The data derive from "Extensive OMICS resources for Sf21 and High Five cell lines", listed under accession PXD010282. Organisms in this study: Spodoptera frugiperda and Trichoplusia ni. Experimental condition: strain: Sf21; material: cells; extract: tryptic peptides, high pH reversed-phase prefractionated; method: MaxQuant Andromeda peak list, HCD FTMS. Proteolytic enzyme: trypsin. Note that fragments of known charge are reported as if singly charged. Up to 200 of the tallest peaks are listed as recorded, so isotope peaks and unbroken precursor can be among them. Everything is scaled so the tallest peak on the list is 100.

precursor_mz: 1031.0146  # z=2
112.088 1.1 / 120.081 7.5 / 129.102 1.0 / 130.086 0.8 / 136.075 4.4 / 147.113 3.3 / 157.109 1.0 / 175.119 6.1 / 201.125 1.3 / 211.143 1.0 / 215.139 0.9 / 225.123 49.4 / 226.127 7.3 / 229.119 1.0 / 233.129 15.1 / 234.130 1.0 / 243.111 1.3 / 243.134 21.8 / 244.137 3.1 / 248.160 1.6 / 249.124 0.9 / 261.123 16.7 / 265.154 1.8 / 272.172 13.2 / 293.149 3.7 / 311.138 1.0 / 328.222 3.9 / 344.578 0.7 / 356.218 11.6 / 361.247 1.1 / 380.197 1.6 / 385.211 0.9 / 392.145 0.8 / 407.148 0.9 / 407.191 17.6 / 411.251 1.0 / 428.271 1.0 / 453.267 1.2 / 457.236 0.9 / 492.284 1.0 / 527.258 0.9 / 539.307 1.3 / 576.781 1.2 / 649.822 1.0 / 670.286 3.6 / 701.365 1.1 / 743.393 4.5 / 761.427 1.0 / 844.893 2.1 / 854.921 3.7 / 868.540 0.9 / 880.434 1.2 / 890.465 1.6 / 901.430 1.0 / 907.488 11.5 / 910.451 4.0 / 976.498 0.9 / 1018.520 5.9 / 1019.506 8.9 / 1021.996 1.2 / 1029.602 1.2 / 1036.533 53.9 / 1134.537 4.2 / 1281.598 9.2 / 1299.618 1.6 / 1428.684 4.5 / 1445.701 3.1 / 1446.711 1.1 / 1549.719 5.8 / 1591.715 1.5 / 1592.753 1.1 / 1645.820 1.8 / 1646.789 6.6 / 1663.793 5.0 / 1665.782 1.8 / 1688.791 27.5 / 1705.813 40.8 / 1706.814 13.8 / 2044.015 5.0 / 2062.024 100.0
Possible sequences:
* (ac)-SLLPYFFDEFGFQRPR (confidence 99%)
Mods: acetylation on the N-terminus; Theoretical neutral mass: 2060.0156 Da; Precursor mass error: -0.5 ppm; Backbone bonds with an ion: 10 of 15; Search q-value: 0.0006
Peak annotations: 175.119 y1, 272.172 y2, 428.271 y3, 907.488 y7, 1036.533 y8, 649.822 y10²⁺, 1445.701 y11, 1705.813 y13, 243.134 b2, 356.218 b3, 453.267 b4, 157.109 y1-H2O, 411.251 y3-NH3, 539.307 y4-NH3, 743.393 y6-NH3, 890.465 y7-NH3, 1018.520 y8-H2O, 1019.506 y8-NH3, 1134.537 y9-NH3, 1281.598 y10-NH3, 1688.791 y13-NH3, 844.893 y13-NH3²⁺, 901.430 y14-NH3²⁺, 225.123 b2-H2O, 215.139 a2, 328.222 a3, 211.143 int LP, 233.129 int PY-CO, 261.123 int PY, 311.138 int YF, 392.145 int FDE, 670.286 int PYFFD, 112.088 R-NH3 immonium, 120.081 F immonium, 136.075 Y immonium, 226.127 b2-H2O M+1, 234.130 int PY-CO M+1, 244.137 b2 M+1, 1446.711 y11 M+1, 1706.814 y13 M+1